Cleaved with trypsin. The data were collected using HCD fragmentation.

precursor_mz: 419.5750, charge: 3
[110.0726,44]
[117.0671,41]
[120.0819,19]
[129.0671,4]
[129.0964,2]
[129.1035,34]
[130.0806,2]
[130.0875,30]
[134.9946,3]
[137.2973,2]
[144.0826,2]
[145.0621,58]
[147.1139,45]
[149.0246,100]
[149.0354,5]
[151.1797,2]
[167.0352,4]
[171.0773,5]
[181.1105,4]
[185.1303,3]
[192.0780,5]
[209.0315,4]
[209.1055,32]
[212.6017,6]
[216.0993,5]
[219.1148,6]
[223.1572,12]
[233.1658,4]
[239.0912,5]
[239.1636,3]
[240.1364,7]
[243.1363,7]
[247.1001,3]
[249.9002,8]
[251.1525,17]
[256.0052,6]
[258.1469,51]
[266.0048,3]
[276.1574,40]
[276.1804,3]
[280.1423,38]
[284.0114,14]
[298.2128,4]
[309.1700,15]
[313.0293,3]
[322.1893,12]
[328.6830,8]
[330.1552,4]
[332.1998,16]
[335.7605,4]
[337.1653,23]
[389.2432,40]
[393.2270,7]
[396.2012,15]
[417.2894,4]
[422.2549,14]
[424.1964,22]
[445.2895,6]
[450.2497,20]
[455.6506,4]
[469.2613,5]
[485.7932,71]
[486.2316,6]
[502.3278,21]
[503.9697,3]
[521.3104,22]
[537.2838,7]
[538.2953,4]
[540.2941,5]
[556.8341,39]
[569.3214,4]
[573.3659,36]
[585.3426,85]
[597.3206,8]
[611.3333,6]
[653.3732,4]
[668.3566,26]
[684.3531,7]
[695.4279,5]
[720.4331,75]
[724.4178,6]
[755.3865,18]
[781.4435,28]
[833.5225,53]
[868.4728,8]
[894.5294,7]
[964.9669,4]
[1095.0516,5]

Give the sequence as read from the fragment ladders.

Given a precursor m/z of 419.5750 and a charge of 3+, the neutral mass equals 1255.703 Da.

y ions, from the C-terminus, starting at water plus a proton (19.018):
y1 147.1139: +128.0961 = K
y2 276.1574: +129.0435 = E
y3 389.2432: +113.0858 = L/I
y4 502.3278: +113.0846 = L/I
y5 573.3659: +71.0381 = A
y6 720.4331: +147.0672 = F
y7 833.5225: +113.0894 = L/I
Gap between the last y ion and the whole peptide (MH+): 423.19 = residues not identified by this step

b ions, from the N-terminus, starting at a proton (1.007):
b2 145.0621: +144.0548 = a gap, perhaps G + S
b3 216.0993: +71.0372 = A
b5 424.1964: +208.0971 = a gap, perhaps A + H
b6 537.2838: +113.0874 = L/I
b7 684.3531: +147.0693 = F
b8 755.3865: +71.0334 = A
b9 868.4728: +113.0863 = L/I
Difference between MH+ less water and the last b ion: 370.23 = residues not identified by this step

So far the sequence reads {144.0548}A{208.0971}LFALLEK, with masses in place of the unread parts. L = Leu or Ile.

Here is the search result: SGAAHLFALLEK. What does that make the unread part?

144.0548 Da is SG, whose residues add up to 144.053.
208.0971 Da is AH, whose residues add up to 208.096.
The whole peptide comes to 1255.692 Da, against 1255.703 measured.

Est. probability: 0.99
Peak assignments: 585.3426 is y11^2; 720.4331 is y6; 485.7932 is y8^2; 145.0621 is b2; 833.5225 is y7; 258.1469 is y2-H2O; 147.1139 is y1; 110.0726 is H immonium; 117.0671 is a2; 389.2432 is y3; 276.1574 is y2; 556.8341 is y10^2; 280.1423 is int(AAH); 573.3659 is y5; 129.1035 is y1-H2O; 209.1055 is int(AH); 130.0875 is y1-NH3; 337.1653 is int(GAAH); 424.1964 is b5; 521.3104 is y9^2; 502.3278 is y4; 120.0819 is F immonium; 755.3865 is b8; 251.1525 is int(HL); 332.1998 is int(LFA); 396.2012 is a5; 322.1893 is int(AHL); 223.1572 is int(HL-CO); 868.4728 is b9; 684.3531 is b7; 243.1363 is int(LE); 537.2838 is b6; 393.2270 is int(AAHL); 219.1148 is int(FA); 212.6017 is b5^2; 216.0993 is b3; 469.2613 is int(AHLF); 129.0671 is int(GA); 298.2128 is int(ALL); 181.1105 is int(AH-CO); 185.1303 is int(AL)